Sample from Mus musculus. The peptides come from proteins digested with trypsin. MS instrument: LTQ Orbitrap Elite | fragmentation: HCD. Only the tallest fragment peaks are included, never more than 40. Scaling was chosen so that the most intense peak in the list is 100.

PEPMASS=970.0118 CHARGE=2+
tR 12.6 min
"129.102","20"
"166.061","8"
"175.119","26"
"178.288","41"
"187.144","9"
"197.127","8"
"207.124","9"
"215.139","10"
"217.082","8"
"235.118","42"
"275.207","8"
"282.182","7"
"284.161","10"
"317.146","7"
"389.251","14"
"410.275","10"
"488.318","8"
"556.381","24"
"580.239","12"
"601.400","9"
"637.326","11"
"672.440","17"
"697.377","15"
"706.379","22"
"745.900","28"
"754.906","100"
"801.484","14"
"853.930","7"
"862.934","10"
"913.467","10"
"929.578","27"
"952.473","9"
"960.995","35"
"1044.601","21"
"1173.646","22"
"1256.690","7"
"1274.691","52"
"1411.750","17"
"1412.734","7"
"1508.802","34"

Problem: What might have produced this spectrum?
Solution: LTSEPHTEDKEALVTIR
Estimated confidence: almost certain

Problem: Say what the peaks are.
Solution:
y13^2+	754.906
y11	1274.691
internal PH	235.118
precursor-18^2+	960.995
y13	1508.802
y13-18^2+	745.900
y8	929.578
y1	175.119
y10	1173.646
y12^2+	706.379
y9	1044.601
y6	672.440
y12	1411.750
y12-18^2+	697.377
y7	801.484
y3	389.251
internal PHTED	580.239
b2	215.139
b3-18	284.161
y16^2+	913.467
a2	187.144
internal PH-28	207.124
y5	601.400
y4	488.318
b2-18	197.127
internal SE	217.082
y11-18	1256.690
y15-18^2+	853.930